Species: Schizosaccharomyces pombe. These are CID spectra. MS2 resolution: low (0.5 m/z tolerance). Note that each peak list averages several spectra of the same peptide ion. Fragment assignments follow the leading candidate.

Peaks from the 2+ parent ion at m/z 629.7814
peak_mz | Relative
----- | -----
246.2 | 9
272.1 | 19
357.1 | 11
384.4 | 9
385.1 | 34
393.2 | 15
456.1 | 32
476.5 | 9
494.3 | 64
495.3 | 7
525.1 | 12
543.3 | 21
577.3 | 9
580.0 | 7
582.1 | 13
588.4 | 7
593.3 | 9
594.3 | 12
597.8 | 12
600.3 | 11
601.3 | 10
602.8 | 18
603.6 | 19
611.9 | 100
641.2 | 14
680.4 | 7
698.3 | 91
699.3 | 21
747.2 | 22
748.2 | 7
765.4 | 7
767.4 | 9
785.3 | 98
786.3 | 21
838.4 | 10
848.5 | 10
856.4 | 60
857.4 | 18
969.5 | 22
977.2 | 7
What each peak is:
y2	246.2
b2-H2O	272.1
b3-H2O	385.1
y3	393.2
b4-H2O	456.1
y4	494.3
y4 isotope	495.3
b5-H2O	543.3
b6-H2O	600.3
y5	641.2
y6-H2O	680.4
y6	698.3
y6 isotope	699.3
b7	765.4
y7-H2O	767.4
y7	785.3
y7 isotope	786.3
y8-H2O or a8	838.4
y8	856.4
y8 isotope	857.4
y9	969.5
Peptide call: EC(cam)IASGFTM(ox)AR - 99%
Theoretical neutral mass: 1257.5482 Da
Share of listed intensity explained: 66%
Protein: Multifunctional protein ura1 (ura1, Q09794)